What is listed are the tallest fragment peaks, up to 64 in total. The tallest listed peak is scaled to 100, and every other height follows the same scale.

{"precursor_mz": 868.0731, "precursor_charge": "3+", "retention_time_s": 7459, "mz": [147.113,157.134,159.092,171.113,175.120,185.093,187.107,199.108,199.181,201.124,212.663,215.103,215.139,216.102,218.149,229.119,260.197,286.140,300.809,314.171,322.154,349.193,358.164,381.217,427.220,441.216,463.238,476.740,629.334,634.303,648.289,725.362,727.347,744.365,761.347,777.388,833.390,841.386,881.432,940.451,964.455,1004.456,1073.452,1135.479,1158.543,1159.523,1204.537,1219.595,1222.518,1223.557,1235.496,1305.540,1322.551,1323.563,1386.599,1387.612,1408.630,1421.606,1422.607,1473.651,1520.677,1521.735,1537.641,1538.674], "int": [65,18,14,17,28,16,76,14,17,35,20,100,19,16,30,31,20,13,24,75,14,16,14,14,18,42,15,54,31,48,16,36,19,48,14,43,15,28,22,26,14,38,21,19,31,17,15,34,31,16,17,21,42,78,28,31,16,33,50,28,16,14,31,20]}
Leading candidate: FRIPDDHAISDLSMYNYIEM(ox)R (high)
Modifications: oxidation on M20; Error: -0.7 ppm; Explained intensity: 30%; Bonds covered: 13 of 20; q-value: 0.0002; Stretches of unproven order: F1-D5, S10-D11, Y17-E19
Labelled peaks: 175.120: y(1)+ | 322.154: y(2)+ | 441.216: b(7)++ | 476.740: b(8)++ | 629.334: b(5)+ | 634.303: b(11)++ | 725.362: b(13)-H2O++ | 727.347: y(5)+ | 744.365: b(6)+ | 777.388: y(6)-CH4SO+ | 841.386: y(6)+ | 881.432: b(7)+ | 940.451: y(7)-CH4SO+ | 1004.456: y(7)+ | 1135.479: y(8)+ | 1222.518: y(9)+ | 1537.641: y(12)+

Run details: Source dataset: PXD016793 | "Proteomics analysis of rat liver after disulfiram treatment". In terms of species, the sample is from Rattus norvegicus. Sample details: strain: Sprague-Dawley; material: liver; treatment: none (standard diet alone); dose: 0 mg/kg body weight; medium: standard diet; time: 12 weeks. Cleavage enzyme: trypsin. Peptides were fragmented with HCD and the spectra were recorded on Q Exactive.